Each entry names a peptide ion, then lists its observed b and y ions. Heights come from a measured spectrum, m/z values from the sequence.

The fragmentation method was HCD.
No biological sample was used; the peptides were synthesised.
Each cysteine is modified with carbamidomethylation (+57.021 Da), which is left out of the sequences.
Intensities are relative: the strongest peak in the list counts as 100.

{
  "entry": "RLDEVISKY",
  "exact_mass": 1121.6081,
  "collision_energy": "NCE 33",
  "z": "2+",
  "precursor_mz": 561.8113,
  "masses": [182.081,270.192,310.176,385.219,397.208,407.227,471.274,510.292,514.262,613.330,726.414,738.403,813.446,941.541],
  "heights": [11.0,1.0,23.0,16.0,17.0,3.0,3.0,2.0,32.0,75.0,100.0,1.0,70.0,12.0],
  "label": ["y1","b2","y2","b3","y3","b7^2+","b8^2+","y4","b4","b5","b6","y6","b7","b8"]
}

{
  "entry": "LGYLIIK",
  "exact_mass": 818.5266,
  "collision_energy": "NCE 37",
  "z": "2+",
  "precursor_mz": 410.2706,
  "masses": [147.113,171.113,260.197,334.176,373.281,447.260,486.365,649.428,706.450],
  "heights": [31.0,7.0,34.0,100.0,13.0,16.0,9.0,3.0,13.0],
  "label": ["y1","b2","y2","b3","y3","b4","y4","y5","y6"]
}

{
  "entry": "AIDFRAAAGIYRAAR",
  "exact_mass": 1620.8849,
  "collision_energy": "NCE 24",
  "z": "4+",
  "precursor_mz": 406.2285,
  "masses": [185.128,439.254,441.586,479.928,510.291,517.623],
  "heights": [3.0,1.0,26.0,100.0,1.0,16.0],
  "label": ["b2","y8^2+","y12^3+","y13^3+","y10^2+","y14^3+"]
}

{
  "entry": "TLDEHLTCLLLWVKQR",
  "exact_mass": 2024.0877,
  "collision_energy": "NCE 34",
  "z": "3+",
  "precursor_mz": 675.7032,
  "masses": [175.119,215.139,216.140,265.674,303.178,330.166,358.714,415.256,431.272,471.798,485.719,530.341,542.261,596.267,598.803,608.355,658.879,709.352,715.421,716.420,748.384,783.951,810.399,829.504,848.472,905.985,942.588,962.527,970.430,1055.672,1083.514,1196.598,1215.703,1309.682,1316.751,1429.835],
  "heights": [15.0,13.0,2.0,3.0,11.0,7.0,19.0,11.0,34.0,3.0,7.0,53.0,6.0,13.0,3.0,2.0,8.0,11.0,8.0,100.0,2.0,9.0,8.0,60.0,4.0,16.0,16.0,2.0,21.0,3.0,28.0,16.0,5.0,8.0,11.0,3.0],
  "label": ["y1","b2","y3^2+","y4^2+","y2","b3","y5^2+","y6^2+","y3","y7^2+","b8^2+","y4","b9^2+","b5","b10^2+","y9^2+","y10^2+","b6","y11^2+","y5","b12^2+","y12^2+","b7","y6","y13^2+","y14^2+","y7","y15^2+","b8","y8","b9","b10","y9","b11","y10","y11"]
}

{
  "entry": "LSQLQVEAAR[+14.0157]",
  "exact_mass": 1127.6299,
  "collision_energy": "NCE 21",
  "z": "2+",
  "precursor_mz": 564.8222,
  "masses": [189.135,201.123,260.172,329.182,331.209,344.193,442.266,460.251,464.764,508.280,559.320,570.325,669.393,687.378,798.436,800.462,869.473,928.521,940.510,1015.553],
  "heights": [11.0,12.0,11.0,40.0,18.0,3.0,46.0,62.0,84.0,41.0,84.0,36.0,19.0,100.0,5.0,77.0,2.0,16.0,6.0,6.0],
  "label": ["y1","b2","y2","b3","y3","y6^2+","b4","y4","y8^2+","y9^2+","y5","b5","b6","y6","b7","y7","b8","y8","b9","y9"]
}

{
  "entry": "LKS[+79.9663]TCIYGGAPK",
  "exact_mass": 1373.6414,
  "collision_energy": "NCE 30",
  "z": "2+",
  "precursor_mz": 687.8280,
  "masses": [147.113,242.186,244.166,315.203,372.224,409.185,429.246,592.309,631.286,705.393,783.347,865.424,946.410,966.471,1131.490,1133.470],
  "heights": [9.0,97.0,100.0,13.0,13.0,4.0,36.0,54.0,52.0,13.0,7.0,28.0,6.0,60.0,26.0,73.0],
  "label": ["y1","b2","y2","y3","y4","b3","y5","y6","y11^2+","y7","b6","y8","b7","y9","b10","y10"]
}

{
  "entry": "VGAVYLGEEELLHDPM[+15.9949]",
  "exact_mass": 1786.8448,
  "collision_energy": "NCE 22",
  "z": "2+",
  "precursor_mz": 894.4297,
  "masses": [157.097,166.053,228.134,263.106,327.203,378.133,490.266,515.192,603.350,628.276,649.800,660.372,731.332,741.360,763.380,780.866,789.414,811.907,816.385,844.895,870.403,918.457,999.445,1047.499,1128.488,1160.583,1185.509,1273.667,1298.593,1410.726,1461.657,1525.753,1560.725],
  "heights": [4.9,3.7,46.9,100.0,51.9,39.5,50.6,62.9,71.6,29.6,4.9,11.1,17.3,19.8,4.9,9.9,12.3,3.7,3.7,2.5,14.8,8.6,18.5,11.1,16.1,12.3,98.8,9.9,40.7,9.9,35.8,22.2,1.2],
  "label": ["b2","y1","b3","y2","b4","y3","b5","y4","b6","y5","y11^2+","b7","y12^2+","y6","b14^2+","y13^2+","b8","b15^2+","y14^2+","y15^2+","y7","b9","y8","b10","y9","b11","y10","b12","y11","b13","y12","b14","y13"]
}